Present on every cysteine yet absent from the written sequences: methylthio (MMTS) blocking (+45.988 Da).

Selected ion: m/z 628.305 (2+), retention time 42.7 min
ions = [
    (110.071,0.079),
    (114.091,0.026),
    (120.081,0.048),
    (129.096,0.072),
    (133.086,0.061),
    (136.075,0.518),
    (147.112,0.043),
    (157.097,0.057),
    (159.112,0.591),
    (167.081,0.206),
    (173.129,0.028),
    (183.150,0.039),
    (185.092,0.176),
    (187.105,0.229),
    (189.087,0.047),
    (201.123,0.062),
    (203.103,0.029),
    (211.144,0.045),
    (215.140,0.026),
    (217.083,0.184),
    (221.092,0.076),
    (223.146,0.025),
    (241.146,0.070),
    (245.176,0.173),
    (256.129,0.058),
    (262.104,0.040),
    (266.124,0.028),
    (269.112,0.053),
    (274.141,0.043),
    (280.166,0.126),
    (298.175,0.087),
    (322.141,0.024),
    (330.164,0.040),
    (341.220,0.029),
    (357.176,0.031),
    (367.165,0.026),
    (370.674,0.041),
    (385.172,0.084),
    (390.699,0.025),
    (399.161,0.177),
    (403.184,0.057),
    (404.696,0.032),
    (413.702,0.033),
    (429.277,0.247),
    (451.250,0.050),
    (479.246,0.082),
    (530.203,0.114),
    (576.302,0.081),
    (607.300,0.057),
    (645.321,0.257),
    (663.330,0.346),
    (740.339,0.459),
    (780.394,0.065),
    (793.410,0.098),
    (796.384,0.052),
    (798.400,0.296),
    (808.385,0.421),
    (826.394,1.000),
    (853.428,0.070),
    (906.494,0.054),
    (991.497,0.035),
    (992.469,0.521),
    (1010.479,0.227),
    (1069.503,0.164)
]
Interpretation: SVSELPIMHQD
Estimated probability: 99%
Lower-ranked matches: none close
Molecular formula: C53H86N14O19S
Theoretical neutral mass: 1254.5914 Da
Bonds covered: 7 of 10
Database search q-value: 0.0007
Termini: one end was not made by the enzyme
Order not fixed by the main ion series: S1-V2, P6-I7, Q10-D11
Fragment ions:
ion	m/z
immonium H	110.071
a2	159.112
b2	187.105
b3-H2O	256.129
y2	262.104
b3	274.141
internal SEL	330.164
y6++	370.674
b4-H2O	385.172
y3	399.161
b4	403.184
internal PIMH	479.246
y4	530.203
internal PIMHQ	607.300
y6	740.339
y7	853.428
y9	1069.503

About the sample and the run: The sample was taken from Arabidopsis thaliana. The study asks whether pseudouridine marks inherited germline small RNAs in Arabidopsis and mouse. This proteomics part immunoprecipitates GFP-tagged NHP2, a cofactor of the pseudouridine synthase DKC1, from Arabidopsis plants and compares it with control immunoprecipitations from wild-type Col-0 plants to find interacting proteins such as Argonautes. Sample conditions: extract: anti-GFP immunoprecipitation. Proteins were proteolysed with trypsin. Instrument for these spectra: Orbitrap Exploris 480.